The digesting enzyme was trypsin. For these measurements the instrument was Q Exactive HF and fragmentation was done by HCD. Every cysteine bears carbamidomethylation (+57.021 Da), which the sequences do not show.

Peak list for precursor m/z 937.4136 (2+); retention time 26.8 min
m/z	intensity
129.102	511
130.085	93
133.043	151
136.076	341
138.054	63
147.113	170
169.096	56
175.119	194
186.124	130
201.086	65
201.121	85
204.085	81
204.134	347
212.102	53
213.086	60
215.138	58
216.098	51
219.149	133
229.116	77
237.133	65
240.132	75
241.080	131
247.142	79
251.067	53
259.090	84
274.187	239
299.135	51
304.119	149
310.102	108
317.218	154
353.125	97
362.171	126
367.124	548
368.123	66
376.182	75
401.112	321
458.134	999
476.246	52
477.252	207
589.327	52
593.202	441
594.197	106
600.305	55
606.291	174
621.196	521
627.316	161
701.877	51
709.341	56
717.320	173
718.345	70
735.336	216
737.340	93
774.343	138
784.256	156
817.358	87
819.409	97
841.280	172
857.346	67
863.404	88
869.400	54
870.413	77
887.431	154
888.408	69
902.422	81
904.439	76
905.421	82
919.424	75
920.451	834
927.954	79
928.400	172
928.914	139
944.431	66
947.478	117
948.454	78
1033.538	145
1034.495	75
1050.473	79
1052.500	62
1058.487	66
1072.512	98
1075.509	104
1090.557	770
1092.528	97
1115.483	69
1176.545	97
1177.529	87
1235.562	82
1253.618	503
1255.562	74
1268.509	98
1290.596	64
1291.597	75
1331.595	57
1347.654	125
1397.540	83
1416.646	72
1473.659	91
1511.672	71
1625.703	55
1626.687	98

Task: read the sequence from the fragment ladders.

Precursor at m/z 937.4136 and 2+, hence neutral mass 1872.813 Da.

The y-ion series, read from the C-terminus, with a start of 19.018 (water plus a proton):
y1 147.113: +128.095 = K
y2 204.134: +57.021 = G
y3 317.218: +113.084 = L/I
y4 477.252: +160.034 = C(+57.02)
y5 606.291: +129.039 = E
y6 735.336: +129.045 = E
y8 920.451: +185.115 = a mass that would fit G + K
y9 1033.538: +113.087 = L/I
y10 1090.557: +57.019 = G
y11 1253.618: +163.061 = Y
Last y ion to whole peptide (MH+): 620.20 = a stretch of undetermined residues

The b-ion series, read from the N-terminus, with a start of 1.007 (one proton):
b? 241.080: +240.073 = a stretch of undetermined residues
b? 401.112: +160.032 = C(+57.02)
b? 458.134: +57.022 = G
b? 621.196: +163.062 = Y
b? 784.256: +163.060 = Y
b? 841.280: +57.024 = G
b? 1268.509: +427.229 = a stretch of undetermined residues

What the steps support is {240.073}CGYYGL{185.115}EECLGK; they leave the rest open. L is written for L/I.

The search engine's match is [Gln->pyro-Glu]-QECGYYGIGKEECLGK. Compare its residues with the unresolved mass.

240.073 = [Gln->pyro-Glu]-QE (calculated 240.075)
185.115 = GK (calculated 185.116)
The peptide's calculated mass is 1872.802 Da.

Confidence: highly likely
What each peak is: y1-18 (129.102), y1-17 (130.085), Imm-C(cam) (133.043), Imm-Y (136.076), y1 (147.113), y2-18 (186.124), y2 (204.134), a2 (213.086), b2 (241.080), internal EE (259.090), y3 (317.218), b3 (401.112), b4 (458.134), y4 (477.252), a5 (593.202), y5 (606.291), b5 (621.196), y11^2 (627.316), y6-18 (717.320), y6 (735.336), b6 (784.256), b7 (841.280), y8 (920.451), precursor-18^2 (928.400), y9 (1033.538), y10 (1090.557), y11 (1253.618), b11 (1268.509)